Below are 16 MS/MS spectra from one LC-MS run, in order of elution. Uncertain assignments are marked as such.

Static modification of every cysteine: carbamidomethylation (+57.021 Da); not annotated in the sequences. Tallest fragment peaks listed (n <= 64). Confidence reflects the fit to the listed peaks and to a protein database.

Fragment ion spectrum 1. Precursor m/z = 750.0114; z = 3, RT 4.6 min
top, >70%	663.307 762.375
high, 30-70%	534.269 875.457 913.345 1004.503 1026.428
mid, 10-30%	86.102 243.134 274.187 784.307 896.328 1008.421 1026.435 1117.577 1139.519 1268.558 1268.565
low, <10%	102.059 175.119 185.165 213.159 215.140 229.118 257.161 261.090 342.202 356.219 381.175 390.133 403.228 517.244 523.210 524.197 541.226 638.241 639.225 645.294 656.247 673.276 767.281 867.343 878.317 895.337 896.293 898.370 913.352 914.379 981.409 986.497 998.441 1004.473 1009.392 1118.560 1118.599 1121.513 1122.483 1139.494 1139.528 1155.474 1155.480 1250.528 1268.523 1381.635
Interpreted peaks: no assignments
Suggested sequence: no reliable match

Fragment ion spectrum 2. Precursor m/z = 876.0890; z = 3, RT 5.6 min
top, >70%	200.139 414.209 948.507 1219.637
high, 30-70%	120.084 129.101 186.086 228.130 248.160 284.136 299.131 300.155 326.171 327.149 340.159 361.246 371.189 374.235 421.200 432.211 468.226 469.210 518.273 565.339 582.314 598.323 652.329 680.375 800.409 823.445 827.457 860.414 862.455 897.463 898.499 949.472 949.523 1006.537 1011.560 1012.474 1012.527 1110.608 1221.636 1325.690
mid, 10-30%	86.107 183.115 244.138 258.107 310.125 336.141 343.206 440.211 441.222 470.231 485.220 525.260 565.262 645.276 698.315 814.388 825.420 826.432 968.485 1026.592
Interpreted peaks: no assignments
Suggested sequence: unknown

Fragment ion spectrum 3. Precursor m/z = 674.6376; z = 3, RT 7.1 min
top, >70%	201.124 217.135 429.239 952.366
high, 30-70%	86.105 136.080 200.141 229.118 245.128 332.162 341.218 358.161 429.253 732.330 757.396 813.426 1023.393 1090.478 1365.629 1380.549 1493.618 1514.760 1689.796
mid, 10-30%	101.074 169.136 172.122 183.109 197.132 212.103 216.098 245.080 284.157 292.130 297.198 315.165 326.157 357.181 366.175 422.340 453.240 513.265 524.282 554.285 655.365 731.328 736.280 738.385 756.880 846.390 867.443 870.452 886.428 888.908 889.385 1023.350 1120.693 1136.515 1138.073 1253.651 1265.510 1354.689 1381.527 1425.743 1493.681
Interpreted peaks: no assignments
Suggested sequence: unknown

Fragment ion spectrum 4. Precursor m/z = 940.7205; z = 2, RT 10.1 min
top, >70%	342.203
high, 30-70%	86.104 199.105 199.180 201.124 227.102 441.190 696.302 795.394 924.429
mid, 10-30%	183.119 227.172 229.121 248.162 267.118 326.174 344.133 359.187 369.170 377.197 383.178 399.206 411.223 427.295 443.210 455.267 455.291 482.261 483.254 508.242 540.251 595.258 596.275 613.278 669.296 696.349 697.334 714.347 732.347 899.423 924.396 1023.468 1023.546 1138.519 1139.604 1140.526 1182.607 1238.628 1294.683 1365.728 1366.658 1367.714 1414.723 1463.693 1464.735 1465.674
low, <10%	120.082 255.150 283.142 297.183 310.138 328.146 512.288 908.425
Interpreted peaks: no assignments
Suggested sequence: unidentified

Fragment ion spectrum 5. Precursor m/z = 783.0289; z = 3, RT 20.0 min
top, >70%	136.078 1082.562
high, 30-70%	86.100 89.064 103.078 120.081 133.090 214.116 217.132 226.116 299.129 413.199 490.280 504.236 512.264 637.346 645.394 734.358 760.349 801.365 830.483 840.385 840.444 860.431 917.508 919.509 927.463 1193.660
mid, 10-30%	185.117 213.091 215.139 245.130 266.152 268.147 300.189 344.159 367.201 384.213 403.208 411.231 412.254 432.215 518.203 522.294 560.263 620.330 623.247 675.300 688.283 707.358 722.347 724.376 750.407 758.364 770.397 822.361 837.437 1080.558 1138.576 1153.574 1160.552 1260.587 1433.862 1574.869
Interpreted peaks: no assignments
Suggested sequence: no peptide assigned

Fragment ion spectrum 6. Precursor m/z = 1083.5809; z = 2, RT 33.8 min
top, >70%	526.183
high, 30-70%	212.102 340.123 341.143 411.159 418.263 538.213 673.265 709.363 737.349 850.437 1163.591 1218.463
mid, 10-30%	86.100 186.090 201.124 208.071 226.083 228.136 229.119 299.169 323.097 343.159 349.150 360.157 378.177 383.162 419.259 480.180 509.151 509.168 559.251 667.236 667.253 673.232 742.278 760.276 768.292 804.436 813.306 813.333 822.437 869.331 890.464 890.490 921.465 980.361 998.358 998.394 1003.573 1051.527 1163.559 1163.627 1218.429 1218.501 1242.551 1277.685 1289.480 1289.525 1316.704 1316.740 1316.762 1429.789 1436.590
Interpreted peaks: a2 at 201.124, b2 at 229.119, int(NAI) at 299.169, b3 at 343.159, y4 at 418.263, a7 at 709.363, b7 at 737.349, a8 at 822.437, b8 at 850.437, y9 at 890.490, b9 at 921.465, y10 at 1003.573, b11 at 1163.591, y13 at 1316.740
Suggested sequence: DLNLSGHIAEILSSNAISALK (confidence 90%)

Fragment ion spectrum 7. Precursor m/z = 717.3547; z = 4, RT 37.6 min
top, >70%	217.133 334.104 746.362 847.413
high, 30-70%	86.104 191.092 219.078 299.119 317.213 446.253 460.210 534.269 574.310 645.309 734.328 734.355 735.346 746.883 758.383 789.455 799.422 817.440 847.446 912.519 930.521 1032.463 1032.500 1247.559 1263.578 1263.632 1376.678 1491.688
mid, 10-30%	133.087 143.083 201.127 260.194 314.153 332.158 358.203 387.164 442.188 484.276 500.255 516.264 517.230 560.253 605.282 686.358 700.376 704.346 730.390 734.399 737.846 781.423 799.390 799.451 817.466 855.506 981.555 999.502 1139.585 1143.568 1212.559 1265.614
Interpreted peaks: no assignments
Suggested sequence: not identified

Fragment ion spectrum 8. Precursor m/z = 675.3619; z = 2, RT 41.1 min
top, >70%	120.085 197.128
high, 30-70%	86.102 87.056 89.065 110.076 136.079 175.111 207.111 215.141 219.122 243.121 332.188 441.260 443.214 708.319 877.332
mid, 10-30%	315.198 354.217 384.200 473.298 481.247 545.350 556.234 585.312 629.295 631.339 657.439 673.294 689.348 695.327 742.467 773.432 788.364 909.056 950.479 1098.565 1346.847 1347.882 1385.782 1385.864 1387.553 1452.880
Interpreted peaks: no assignments
Suggested sequence: no confident match

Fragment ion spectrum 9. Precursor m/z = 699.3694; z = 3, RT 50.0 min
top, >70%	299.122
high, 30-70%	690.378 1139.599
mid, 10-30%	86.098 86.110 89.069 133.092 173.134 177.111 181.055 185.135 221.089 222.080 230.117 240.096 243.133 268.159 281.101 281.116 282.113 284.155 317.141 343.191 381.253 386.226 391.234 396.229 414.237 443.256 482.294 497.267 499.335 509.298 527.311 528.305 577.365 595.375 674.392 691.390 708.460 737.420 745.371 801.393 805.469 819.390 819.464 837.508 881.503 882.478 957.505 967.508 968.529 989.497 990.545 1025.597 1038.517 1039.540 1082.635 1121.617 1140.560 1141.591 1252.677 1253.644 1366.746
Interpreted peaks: no assignments
Suggested sequence: unidentified

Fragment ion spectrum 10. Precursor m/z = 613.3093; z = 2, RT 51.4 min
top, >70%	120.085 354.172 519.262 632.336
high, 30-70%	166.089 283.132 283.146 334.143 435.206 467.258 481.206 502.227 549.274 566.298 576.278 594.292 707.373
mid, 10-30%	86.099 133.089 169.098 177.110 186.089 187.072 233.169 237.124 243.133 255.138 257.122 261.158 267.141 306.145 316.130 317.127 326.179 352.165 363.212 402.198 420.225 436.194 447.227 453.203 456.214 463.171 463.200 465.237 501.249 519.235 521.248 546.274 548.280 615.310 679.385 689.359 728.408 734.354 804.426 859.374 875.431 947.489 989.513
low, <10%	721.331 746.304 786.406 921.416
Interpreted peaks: no assignments
Suggested sequence: unassigned

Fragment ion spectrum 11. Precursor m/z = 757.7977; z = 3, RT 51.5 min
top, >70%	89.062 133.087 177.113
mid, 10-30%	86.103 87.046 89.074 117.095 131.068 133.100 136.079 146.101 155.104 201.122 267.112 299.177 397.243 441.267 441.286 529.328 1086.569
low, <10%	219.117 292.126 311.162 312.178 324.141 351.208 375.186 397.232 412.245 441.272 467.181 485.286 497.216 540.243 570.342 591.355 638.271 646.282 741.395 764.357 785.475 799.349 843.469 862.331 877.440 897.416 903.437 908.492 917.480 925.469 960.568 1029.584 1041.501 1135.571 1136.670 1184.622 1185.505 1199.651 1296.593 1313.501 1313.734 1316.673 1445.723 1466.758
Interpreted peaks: no assignments
Suggested sequence: no reliable match

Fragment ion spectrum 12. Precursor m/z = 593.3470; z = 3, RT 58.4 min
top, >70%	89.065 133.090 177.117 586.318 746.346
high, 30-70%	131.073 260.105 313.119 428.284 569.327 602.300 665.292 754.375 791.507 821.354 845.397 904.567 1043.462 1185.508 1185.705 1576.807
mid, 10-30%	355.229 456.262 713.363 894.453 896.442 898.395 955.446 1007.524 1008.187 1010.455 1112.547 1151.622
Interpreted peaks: no assignments
Suggested sequence: unassigned

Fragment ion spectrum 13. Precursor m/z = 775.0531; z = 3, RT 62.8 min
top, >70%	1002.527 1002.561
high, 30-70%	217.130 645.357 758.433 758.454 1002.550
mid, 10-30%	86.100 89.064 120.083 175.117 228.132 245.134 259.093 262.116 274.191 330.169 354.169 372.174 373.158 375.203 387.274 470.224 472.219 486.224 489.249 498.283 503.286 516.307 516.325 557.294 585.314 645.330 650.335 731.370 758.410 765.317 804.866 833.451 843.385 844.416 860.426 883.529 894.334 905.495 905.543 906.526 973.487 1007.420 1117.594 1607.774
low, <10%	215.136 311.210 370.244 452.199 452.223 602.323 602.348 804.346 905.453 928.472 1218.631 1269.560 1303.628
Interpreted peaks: imm F at 120.083, y1 at 175.117, y2 at 274.191, y9-NH3 at 1002.527
Suggested sequence: LDQKNESFNVEKSSDLQSVR (confidence 25%) / YAGVDDLSKVGLSREQELTSR (confidence 20%)
Another sequence also explains some of the peaks.

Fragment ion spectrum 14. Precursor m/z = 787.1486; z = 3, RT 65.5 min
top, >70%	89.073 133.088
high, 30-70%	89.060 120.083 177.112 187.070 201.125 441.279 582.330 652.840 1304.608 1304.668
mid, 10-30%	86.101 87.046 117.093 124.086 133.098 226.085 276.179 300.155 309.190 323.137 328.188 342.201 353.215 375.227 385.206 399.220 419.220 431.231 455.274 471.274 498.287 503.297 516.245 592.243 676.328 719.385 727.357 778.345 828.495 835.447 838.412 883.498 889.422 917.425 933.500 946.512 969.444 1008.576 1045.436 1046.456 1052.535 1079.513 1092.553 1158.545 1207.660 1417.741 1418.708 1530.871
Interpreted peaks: no assignments
Suggested sequence: unknown

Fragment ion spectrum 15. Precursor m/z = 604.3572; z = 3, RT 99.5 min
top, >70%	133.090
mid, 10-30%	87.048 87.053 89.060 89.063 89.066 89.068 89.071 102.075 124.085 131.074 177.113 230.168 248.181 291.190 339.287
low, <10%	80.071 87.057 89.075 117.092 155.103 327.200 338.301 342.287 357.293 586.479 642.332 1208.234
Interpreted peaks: y4^2+ at 230.168, b3 at 327.200
Suggested sequence: VNINADKEEIIILAKK (confidence 35%)

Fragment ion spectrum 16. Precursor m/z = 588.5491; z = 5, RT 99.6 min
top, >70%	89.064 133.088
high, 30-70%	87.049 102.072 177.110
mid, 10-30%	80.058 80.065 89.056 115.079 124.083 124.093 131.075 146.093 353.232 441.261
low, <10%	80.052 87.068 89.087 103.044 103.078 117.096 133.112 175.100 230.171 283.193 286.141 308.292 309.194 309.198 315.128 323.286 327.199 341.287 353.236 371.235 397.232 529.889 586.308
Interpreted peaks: no assignments
Suggested sequence: no confident match

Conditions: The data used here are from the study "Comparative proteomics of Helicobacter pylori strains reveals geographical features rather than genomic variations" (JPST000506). Recorded for this sample: organism: Helicobacter pylori. Digestion was done with trypsin.